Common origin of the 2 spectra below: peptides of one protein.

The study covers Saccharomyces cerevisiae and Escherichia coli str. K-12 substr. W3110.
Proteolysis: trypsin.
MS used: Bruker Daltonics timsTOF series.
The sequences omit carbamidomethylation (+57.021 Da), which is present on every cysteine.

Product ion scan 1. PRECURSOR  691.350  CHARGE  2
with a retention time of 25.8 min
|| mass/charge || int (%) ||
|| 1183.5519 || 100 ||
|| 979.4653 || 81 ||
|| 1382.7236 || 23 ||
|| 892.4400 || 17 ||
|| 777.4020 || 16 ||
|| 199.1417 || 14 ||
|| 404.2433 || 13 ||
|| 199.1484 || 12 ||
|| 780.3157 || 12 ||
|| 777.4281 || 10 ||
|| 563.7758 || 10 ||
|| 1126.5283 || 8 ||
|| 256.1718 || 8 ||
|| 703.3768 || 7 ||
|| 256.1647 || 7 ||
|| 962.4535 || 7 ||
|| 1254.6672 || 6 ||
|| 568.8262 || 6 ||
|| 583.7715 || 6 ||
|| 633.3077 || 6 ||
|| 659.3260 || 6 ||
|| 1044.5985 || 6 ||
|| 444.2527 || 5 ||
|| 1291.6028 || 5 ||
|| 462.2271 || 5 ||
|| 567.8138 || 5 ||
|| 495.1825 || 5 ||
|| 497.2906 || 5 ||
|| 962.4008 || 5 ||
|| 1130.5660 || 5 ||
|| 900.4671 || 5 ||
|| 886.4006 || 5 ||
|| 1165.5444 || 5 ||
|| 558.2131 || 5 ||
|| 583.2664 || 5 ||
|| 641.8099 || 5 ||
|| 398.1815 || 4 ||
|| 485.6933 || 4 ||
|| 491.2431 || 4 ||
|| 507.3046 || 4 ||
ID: VVGFSDSANTSLGK
Assignment confidence: 0.99
Lower-ranked matches: nothing close
What each peak is: 199.1417 = b2; 256.1647 = b3; 404.2433 = y4; 563.7758 = y11²⁺; 583.2664 = y12-H2O²⁺; 583.7715 = y12-NH3²⁺; 633.3077 = y13-NH3²⁺; 641.8099 = y13²⁺; 777.4020 = y8; 892.4400 = y9; 962.4535 = y10-NH3; 979.4653 = y10; 1126.5283 = y11; 1165.5444 = y12-H2O; 1183.5519 = y12

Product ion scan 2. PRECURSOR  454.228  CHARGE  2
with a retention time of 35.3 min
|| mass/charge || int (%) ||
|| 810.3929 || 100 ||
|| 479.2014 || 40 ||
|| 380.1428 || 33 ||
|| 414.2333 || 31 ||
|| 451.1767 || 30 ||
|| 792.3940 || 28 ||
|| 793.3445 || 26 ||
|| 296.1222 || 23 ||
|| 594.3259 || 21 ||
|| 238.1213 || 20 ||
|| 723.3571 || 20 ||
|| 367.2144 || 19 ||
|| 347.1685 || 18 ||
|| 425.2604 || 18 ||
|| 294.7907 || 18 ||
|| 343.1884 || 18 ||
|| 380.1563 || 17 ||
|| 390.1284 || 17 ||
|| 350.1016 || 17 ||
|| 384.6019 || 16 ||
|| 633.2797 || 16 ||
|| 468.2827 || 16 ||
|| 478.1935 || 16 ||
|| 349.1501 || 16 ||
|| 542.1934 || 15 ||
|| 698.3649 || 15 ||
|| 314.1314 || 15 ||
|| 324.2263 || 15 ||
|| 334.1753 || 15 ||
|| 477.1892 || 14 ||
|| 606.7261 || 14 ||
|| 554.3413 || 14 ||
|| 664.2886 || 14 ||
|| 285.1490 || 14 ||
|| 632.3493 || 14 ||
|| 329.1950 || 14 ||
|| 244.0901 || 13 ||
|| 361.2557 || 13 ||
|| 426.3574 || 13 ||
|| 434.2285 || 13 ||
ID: PSEYANVK
Assignment confidence: 0.95
Lower-ranked matches: nothing close
What each peak is: 296.1222 = b3-H2O; 314.1314 = b3; 343.1884 = y3-NH3; 349.1501 = int. YAN; 380.1428 = int. SEY; 414.2333 = y4-NH3; 451.1767 = int. SEYA; 477.1892 = b4; 594.3259 = y5; 723.3571 = y6; 792.3940 = y7-H2O; 810.3929 = y7

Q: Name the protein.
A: Aspartate carbamoyltransferase catalytic subunit (pyrB, P0A788, Escherichia coli).

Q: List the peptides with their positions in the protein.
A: VVGFSDSANTSLGK (71-84), PSEYANVK (238-245).

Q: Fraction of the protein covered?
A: Coverage by residue: 22 of 311 (7%).